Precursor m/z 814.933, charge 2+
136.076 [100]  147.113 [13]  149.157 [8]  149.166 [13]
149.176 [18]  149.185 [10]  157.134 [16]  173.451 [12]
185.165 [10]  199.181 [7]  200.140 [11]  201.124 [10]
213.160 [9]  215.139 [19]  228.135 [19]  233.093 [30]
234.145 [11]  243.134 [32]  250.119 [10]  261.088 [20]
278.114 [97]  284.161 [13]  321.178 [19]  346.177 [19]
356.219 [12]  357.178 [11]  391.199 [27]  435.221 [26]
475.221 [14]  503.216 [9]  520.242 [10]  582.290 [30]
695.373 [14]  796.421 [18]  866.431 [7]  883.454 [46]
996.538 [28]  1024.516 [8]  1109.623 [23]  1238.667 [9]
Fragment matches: 147.11: y1, 234.15: y2, 321.18: y3, 435.22: y4, 582.29: y5, 695.37: y6, 796.42: y7, 883.45: y8, 996.54: y9, 1109.62: y10, 1238.67: y11, 278.11: b2, 391.20: b3, 520.24: b4, 866.43: y8-17, 261.09: b2-17, 503.22: b4-17, 250.12: a2, 200.14: int. NL-28, 201.12: int. LS, 215.14: int. TL, 228.14: int. NL, 243.13: int. LE, 356.22: int. LEL, 357.18: int. NLE, 136.08: imm. Y
Interpretation: YNLELLSTLFNSSK 99%
Modified residues: none
Explained intensity: 77%
From protein: DUF4253 domain-containing protein (HMPREF0397_0221, D5RAI6)
Species: Fusobacterium nucleatum
Precursor neutral mass: 1627.851 Da
Residues whose order the peaks leave open: Y1-N2

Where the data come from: The analysed material came from Fusobacterium nucleatum subsp. nucleatum ATCC 23726. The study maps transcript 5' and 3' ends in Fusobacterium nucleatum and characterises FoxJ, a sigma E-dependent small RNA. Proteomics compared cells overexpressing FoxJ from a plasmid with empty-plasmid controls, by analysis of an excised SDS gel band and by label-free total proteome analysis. Experimental condition: strain: ATCC 23726; material: cells; genome: NZ_CP028109.1. Protease for the digest: trypsin. The instrument in this experiment was Orbitrap Fusion; ions were fragmented by HCD.